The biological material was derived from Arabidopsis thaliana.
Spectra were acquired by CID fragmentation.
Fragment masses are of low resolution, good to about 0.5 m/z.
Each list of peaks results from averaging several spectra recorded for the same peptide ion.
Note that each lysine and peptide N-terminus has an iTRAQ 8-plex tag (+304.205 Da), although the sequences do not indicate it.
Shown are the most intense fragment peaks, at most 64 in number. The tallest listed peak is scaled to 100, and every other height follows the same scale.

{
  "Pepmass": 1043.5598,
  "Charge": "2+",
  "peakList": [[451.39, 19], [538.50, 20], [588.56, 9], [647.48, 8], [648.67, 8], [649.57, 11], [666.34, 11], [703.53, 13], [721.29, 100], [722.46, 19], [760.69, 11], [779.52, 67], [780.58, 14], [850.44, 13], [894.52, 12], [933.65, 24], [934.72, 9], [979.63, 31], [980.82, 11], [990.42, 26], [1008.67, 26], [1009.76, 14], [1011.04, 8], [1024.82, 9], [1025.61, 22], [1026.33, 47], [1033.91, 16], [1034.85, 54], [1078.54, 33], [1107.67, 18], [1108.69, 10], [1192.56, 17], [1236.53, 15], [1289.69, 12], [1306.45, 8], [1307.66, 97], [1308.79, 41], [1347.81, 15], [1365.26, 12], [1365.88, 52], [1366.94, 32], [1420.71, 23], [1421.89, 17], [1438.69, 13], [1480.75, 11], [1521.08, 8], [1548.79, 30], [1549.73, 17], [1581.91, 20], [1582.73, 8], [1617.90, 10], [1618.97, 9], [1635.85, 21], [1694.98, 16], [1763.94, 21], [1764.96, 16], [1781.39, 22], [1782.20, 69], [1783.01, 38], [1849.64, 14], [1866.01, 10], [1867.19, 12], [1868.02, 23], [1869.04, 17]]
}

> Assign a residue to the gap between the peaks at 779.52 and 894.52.
They sit 115.00 apart, and that matches aspartate (D) (residue mass 115.03).

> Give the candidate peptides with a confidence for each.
{"SLTDEEVNDLQSK": "99%"}

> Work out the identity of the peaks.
{"y1": 451.39, "y2": 538.50, "b3-H2O": 588.56, "y3": 666.34, "b4-H2O": 703.53, "b4": 721.29, "b4 13C": 722.46, "y4": 779.52, "y4 13C": 780.58, "b5": 850.44, "y5": 894.52, "b6": 979.63, "b6 13C": 980.82, "y6": 1008.67, "y6 13C": 1009.76, "precursor-H2O 2+": 1034.85, "b7": 1078.54, "y7": 1107.67, "y7 13C": 1108.69, "b8": 1192.56, "y8": 1236.53, "b9-H2O": 1289.69, "b9": 1307.66, "b9 13C": 1308.79, "y9-H2O": 1347.81, "y9": 1365.88, "y9 13C": 1366.94, "b10": 1420.71, "b10 13C": 1421.89, "y10": 1480.75, "b11": 1548.79, "b11 13C": 1549.73, "y11": 1581.91, "y11 13C": 1582.73, "b12-H2O": 1617.90, "b12-H2O 13C": 1618.97, "b12": 1635.85, "y12": 1694.98}

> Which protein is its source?
Phenylalanine--tRNA ligase, chloroplastic/mitochondrial (At3g58140, Q94K73), residues 403 to 415.

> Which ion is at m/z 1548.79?
The peak at m/z 1548.79 is the ion b11, which here means the first 11 residues (SLTDEEVNDLQ), charge 1+.

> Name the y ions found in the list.
y1, y2, y3, y4, y5, y6, y7, y8, y9, y10, y11 and y12.

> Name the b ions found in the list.
b4, b5, b6, b7, b8, b9, b10, b11 and b12.